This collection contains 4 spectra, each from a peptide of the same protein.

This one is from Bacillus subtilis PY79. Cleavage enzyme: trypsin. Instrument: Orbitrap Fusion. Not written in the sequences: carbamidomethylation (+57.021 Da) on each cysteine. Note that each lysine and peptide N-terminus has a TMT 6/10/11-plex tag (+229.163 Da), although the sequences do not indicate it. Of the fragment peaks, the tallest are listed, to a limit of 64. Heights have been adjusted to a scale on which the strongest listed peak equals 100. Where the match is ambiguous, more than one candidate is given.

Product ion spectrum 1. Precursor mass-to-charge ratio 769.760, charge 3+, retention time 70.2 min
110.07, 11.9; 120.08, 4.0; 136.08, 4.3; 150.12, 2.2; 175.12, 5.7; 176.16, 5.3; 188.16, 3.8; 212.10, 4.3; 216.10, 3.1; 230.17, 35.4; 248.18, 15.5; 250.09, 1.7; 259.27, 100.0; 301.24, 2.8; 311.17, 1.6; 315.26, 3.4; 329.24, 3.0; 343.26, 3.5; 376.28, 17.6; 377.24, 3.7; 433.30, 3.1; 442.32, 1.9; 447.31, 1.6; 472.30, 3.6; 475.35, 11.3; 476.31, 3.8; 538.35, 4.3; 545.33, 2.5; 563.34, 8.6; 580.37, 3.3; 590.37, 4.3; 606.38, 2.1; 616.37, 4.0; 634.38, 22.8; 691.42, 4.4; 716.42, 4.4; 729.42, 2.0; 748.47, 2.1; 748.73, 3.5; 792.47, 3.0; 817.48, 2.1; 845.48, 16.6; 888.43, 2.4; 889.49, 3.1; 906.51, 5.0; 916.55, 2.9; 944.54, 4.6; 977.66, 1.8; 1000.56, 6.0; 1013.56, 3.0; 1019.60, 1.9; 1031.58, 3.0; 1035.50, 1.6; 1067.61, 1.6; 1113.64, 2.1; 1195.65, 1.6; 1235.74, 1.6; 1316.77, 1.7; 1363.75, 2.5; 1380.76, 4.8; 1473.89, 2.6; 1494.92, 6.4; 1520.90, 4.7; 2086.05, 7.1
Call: FVSAPNVSQELNTTDVK 99%
Labelled peaks:
mz,ion
230.17,cleaved tag
634.38,b4
376.28,y1
845.48,b6
475.35,y2
563.34,b3
906.51,y6
944.54,b7
691.42,y4
590.37,y3
120.08,imm. F
616.37,b4-H2O
476.31,b2
377.24,b1
889.49,y6-NH3
1031.58,b8
792.47,y5
1013.56,b8-H2O
916.55,a7
545.33,b3-H2O
817.48,a6
606.38,a4
1019.60,y7
311.17,int(PNV)

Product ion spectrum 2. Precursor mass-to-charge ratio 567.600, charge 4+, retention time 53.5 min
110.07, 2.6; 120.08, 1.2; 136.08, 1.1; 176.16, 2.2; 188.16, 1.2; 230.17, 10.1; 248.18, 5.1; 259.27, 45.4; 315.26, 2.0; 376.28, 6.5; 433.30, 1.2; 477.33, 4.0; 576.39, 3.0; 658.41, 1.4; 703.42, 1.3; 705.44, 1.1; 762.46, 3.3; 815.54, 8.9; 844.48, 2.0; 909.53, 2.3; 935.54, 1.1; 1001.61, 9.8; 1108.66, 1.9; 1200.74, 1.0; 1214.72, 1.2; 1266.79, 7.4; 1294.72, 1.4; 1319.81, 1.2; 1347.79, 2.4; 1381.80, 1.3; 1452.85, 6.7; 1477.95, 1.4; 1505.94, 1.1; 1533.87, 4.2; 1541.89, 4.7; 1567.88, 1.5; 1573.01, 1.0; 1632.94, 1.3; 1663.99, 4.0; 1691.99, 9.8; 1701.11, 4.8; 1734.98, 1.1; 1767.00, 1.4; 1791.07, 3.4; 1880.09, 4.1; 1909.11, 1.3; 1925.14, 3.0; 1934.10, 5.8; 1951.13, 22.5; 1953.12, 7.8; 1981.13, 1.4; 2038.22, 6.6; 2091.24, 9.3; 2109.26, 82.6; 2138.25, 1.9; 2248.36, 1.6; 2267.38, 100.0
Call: LKDADKFGEVTK 99%
Labelled peaks:
mz,ion
2267.38,precursor
230.17,cleaved tag
1001.61,b5
1691.99,b9
815.54,b3
1266.79,y7
1452.85,y9
376.28,y1
477.33,y2
1663.99,a9
1791.07,b10
762.46,y5
1925.14,y11
576.39,y3
909.53,y6
315.26,a1
1567.88,y10
1477.95,a7
1381.80,y8
120.08,imm. F
1505.94,b7
705.44,y4

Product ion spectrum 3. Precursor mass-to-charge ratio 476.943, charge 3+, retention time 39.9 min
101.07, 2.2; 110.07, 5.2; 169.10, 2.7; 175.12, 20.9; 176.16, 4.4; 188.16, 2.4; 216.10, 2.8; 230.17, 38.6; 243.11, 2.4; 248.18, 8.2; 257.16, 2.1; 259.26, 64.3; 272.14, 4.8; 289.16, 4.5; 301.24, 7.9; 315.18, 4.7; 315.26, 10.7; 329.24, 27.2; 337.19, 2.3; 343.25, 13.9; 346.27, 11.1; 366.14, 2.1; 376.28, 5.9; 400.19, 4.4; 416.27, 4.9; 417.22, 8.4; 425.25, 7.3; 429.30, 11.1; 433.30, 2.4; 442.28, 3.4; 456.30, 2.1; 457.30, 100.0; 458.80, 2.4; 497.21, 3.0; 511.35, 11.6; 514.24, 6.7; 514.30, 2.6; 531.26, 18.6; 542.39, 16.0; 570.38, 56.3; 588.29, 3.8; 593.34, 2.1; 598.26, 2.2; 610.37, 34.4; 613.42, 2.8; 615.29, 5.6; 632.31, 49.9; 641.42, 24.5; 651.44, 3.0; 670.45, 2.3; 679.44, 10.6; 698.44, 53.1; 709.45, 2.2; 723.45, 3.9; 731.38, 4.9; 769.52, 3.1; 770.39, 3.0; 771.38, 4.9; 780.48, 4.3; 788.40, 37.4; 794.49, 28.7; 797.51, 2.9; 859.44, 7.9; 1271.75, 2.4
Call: VQLAGVTNQNR 99%
Labelled peaks:
mz,ion
457.30,b2
570.38,b3
698.44,b5
632.31,y5
230.17,cleaved tag
788.40,y7
329.24,b1
641.42,b4
175.12,y1
531.26,y4
542.39,a3
429.30,a2
417.22,y3
859.44,y8
301.24,a1
514.24,y4-NH3
615.29,y5-NH3
771.38,y7-NH3
731.38,y6
272.14,y2-NH3
289.16,y2
400.19,y3-NH3
780.48,b6-NH3
769.52,a6
770.39,y7-H2O
797.51,b6
216.10,int(TN)
613.42,a4
243.11,int(NQ)
670.45,a5
101.07,imm. Q
Likely interfering peptide: LPAPAVR, charge 2, m/z 476.81; its peaks: y4 442.28, b3 511.35, y6 610.37, b5 679.44

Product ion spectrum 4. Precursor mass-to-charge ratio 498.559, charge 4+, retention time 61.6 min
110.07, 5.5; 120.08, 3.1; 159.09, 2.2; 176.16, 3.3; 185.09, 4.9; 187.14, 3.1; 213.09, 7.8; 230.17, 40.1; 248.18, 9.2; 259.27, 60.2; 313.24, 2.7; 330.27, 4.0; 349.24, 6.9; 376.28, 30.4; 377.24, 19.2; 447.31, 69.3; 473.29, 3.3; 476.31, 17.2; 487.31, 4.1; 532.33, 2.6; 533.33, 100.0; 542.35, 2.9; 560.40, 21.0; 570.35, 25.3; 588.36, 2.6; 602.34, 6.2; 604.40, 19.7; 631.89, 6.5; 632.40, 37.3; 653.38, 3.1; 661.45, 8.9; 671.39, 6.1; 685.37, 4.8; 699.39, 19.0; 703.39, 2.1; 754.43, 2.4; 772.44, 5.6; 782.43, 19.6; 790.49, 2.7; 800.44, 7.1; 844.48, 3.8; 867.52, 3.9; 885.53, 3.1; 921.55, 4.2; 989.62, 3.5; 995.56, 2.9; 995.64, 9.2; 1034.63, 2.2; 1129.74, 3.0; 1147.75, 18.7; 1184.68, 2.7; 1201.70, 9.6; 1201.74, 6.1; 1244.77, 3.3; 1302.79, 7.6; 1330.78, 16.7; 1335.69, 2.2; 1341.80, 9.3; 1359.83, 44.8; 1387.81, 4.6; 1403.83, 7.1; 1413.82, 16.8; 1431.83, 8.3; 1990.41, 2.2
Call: FVGVPDKETIAK 99%
Labelled peaks:
mz,ion
533.33,b3
447.31,y2
1359.83,y8
230.17,cleaved tag
632.40,b4
376.28,y1
570.35,int(PDK)
560.40,y3
604.40,a4
377.24,b1
699.39,int(PDKE)
1147.75,y6
476.31,b2
1413.82,b9-H2O
1330.78,b8
661.45,y4
1431.83,b9
213.09,int(PD)
1302.79,a8
1403.83,a9
800.44,int(PDKET)
349.24,a1
631.89,y7 2+
602.34,int(DKE)
1201.74,b7
185.09,int(PD-CO)
487.31,int(KE)
844.48,b6
473.29,int(DK)
1244.77,y7-H2O
120.08,imm. F
1129.74,y6-H2O
790.49,y5
588.36,int(KET)
703.39,int(DKET)

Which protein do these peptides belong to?
Protein translocase subunit SecDF (secDF, O32047).

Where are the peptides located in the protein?
VQLAGVTNQNR (92-102), LKDADKFGEVTK (151-162), FVSAPNVSQELNTTDVK (196-212), FVGVPDKETIAK (529-540).

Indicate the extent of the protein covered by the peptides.
Sequence coverage: 52/737 residues, 7%.